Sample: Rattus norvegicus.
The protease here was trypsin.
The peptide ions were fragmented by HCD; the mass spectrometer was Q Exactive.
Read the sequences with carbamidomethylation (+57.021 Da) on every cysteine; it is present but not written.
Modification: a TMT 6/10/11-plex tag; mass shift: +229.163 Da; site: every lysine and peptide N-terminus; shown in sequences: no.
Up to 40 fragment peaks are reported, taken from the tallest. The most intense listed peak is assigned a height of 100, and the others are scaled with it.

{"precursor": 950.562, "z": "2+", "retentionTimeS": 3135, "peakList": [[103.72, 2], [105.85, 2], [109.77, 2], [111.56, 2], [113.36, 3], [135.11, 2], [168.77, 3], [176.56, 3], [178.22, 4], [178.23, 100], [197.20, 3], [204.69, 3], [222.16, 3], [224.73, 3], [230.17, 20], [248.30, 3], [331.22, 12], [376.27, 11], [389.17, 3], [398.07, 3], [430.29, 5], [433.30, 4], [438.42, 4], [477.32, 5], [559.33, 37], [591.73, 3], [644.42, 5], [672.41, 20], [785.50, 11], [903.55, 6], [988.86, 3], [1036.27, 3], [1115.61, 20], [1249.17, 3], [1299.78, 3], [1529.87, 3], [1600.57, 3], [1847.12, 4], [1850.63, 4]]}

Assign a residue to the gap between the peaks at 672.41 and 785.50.
The observed gap, 113.09, agrees with the residue mass of leucine or isoleucine (L/I), 113.08.

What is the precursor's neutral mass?
The expression (m/z − 1.00728) × 2 evaluates to 1899.109 Da.

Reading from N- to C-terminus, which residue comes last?
Lysine, K.

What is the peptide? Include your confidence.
{"TVELLPDGAANLTK": 0.99}

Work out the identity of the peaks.
230.17: intact tag, 331.22: b1, 376.27: y1, 430.29: b2, 477.32: y2, 559.33: b3, 644.42: a4, 672.41: b4, 785.50: b5, 903.55: y7, 1115.61: y9

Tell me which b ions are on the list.
b1, b2, b3, b4 and b5.

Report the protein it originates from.
Coiled-coil domain-containing protein 22 (Ccdc22, P86182), residues 389 to 402.

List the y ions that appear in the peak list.
y1, y2, y7 and y9.